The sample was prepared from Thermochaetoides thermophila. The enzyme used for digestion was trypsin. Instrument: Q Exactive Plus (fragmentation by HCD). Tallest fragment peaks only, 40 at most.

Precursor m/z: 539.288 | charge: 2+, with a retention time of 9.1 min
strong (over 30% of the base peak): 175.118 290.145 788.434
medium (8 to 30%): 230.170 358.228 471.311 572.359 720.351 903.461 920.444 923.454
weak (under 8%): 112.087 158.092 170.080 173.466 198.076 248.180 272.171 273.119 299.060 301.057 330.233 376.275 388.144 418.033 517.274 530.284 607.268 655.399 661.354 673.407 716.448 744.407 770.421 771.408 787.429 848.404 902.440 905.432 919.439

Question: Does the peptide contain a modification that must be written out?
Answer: Yes, list a TMT 6/10/11-plex tag on the N-terminus.

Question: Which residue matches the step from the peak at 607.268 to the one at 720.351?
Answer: The spacing comes out at 113.083. That corresponds to leucine or isoleucine (L/I), residue mass 113.084.

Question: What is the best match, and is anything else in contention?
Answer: (tmt)-QLTTDDR (firm)

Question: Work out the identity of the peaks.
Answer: {"y1 +R": 175.12, "y2 +D": 290.15, "y5 +TTD": 607.27, "y6 +L": 720.35, "b1 +(tmt)-Q": 358.23, "b2 +L": 471.31, "b3 +T": 572.36, "b4 +T": 673.41, "b5 +D": 788.43, "b6 +D": 903.46, "y1-NH3": 158.09, "y2-NH3": 273.12, "y3-NH3": 388.14, "b4-H2O": 655.40, "b5-H2O": 770.42, "b5-NH3": 771.41, "a1": 330.23, "precursor-H2O++": 530.28, "immonium R-NH3": 112.09, "tag ion": 230.17}